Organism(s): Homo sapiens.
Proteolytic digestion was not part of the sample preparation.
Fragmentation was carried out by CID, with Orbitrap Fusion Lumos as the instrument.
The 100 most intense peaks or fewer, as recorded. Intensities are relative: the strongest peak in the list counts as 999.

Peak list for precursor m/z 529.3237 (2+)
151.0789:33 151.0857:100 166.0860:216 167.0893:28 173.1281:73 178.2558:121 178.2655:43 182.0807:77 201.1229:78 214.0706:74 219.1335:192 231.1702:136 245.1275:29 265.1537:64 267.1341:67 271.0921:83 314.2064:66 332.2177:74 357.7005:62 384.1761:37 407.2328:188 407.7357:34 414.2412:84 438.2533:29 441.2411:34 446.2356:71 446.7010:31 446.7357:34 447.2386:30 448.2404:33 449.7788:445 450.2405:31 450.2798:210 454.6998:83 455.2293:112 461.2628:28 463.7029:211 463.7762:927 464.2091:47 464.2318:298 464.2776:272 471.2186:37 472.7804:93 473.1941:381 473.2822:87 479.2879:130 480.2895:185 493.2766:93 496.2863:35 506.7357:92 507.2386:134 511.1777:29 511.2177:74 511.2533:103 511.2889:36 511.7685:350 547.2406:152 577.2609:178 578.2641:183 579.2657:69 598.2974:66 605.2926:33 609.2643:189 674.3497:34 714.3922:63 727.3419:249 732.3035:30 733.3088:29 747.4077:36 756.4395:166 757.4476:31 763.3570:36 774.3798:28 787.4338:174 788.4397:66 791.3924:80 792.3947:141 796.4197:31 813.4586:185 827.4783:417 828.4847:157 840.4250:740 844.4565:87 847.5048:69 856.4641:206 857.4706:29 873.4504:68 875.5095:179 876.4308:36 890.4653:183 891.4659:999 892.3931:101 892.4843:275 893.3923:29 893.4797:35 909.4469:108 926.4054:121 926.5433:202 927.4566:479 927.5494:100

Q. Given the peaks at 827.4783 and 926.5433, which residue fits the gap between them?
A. Subtraction gives 99.0650, which matches the residue mass of valine (V) (99.0684).

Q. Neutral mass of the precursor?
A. 1056.633 Da. Working: subtract the proton mass 1.00728 from the m/z, then multiply by 2.

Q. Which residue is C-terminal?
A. Leucine or isoleucine, written L/I.

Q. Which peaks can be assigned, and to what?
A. y2 (231.1702), y7 (847.5048), y8++ (472.7804), b4 (496.2863), b6 (756.4395), b7 (827.4783), b7++ (414.2412), b8 (926.5433), b8++ (463.7762), b8++ 13C (464.2776), y8++ 13C (473.2822), b6 13C (757.4476), b7 13C (828.4847), b8 13C (927.5494)

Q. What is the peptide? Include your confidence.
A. LPERFLAVL
Confidence in the match: 99%
Runners-up: none found
Probable co-eluting peptide: FPAGGPAELSL (2+), giving y2 (219.1335), b2 (245.1275), y3 (332.2177), y4 (461.2628), b7 (598.2974), b8 (727.3419), b9 (840.4250), b10 (927.4566)